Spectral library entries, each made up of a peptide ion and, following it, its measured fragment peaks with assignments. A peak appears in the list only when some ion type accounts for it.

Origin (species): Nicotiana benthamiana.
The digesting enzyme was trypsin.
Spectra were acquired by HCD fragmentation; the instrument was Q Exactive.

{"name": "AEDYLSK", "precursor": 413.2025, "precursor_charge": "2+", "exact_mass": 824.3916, "peaks": [[173.092, 100, "a(2)"], [625.319, 93, "y(5)"], [234.145, 86, "y(2)"], [279.097, 35, "DY internal"], [754.363, 35, "y(6)"], [201.087, 34, "b(2)"], [347.230, 30, "y(3)"], [510.294, 26, "y(4)"], [251.102, 22, "DY-CO internal"], [201.123, 16, "LS internal"], [736.352, 16, "y(6)-H2O"], [316.114, 14, "b(3)"], [216.134, 14, "y(2)-H2O"], [392.179, 13, "DYL internal"], [408.140, 12, "EDY internal"], [245.077, 7, "ED internal"], [173.128, 6, "LS-CO internal"], [249.160, 6, "YL-CO internal"], [390.129, 5, "EDY-H2O internal"], [277.154, 5, "YL internal"], [608.300, 4, "y(5)-NH3"], [479.214, 4, "DYLS internal"], [607.308, 4, "y(5)-H2O"], [183.112, 3, "LS-H2O internal"]]}
Chance of being right: 98%

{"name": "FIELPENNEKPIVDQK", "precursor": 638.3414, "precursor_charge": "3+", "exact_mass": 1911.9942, "peaks": [[233.165, 100, "a(2)"], [705.865, 90, "y(12)(2+)"], [261.160, 35, "b(2)"], [390.200, 29, "b(3)"], [657.333, 28, "y(11)(2+)"], [956.527, 27, "y(8)"], [258.145, 26, "y(2)-NH3"], [699.408, 23, "y(6)"], [227.102, 22, "PE internal"], [215.139, 22, "IE-CO internal"], [697.352, 19, "y(12)-NH3(2+)"], [275.169, 17, "y(2)"], [712.325, 15, "PENNEK internal"], [257.160, 15, "y(2)-H2O"], [243.133, 15, "IE internal"], [826.923, 15, "y(14)(2+)"], [244.093, 14, "EN internal"], [827.488, 13, "y(7)"]]}
Chance of being right: 99%

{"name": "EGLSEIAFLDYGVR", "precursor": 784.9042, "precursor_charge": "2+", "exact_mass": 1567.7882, "peaks": [[940.487, 100, "y(8)"], [869.449, 58, "y(7)"], [1053.571, 53, "y(9)"], [494.271, 43, "y(4)"], [1269.641, 35, "y(11)"], [722.383, 26, "y(6)"], [1182.610, 22, "y(10)"], [175.118, 21, "y(1)"], [187.071, 21, "b(2)"], [609.297, 21, "y(5)"], [199.071, 17, "SE-H2O internal"], [369.176, 15, "b(4)-H2O"], [217.081, 12, "SE internal"], [498.217, 11, "b(5)-H2O"], [201.123, 10, "LS internal"], [312.154, 9, "LSE-H2O internal"], [300.156, 9, "b(3)"], [711.378, 8, "y(13)-H2O(2+)"], [611.305, 7, "b(6)-H2O"], [282.144, 7, "b(3)-H2O"], [682.339, 7, "b(7)-H2O"], [330.165, 7, "LSE internal"], [169.060, 6, "b(2)-H2O"], [331.207, 6, "y(3)"]]}
Chance of being right: 99%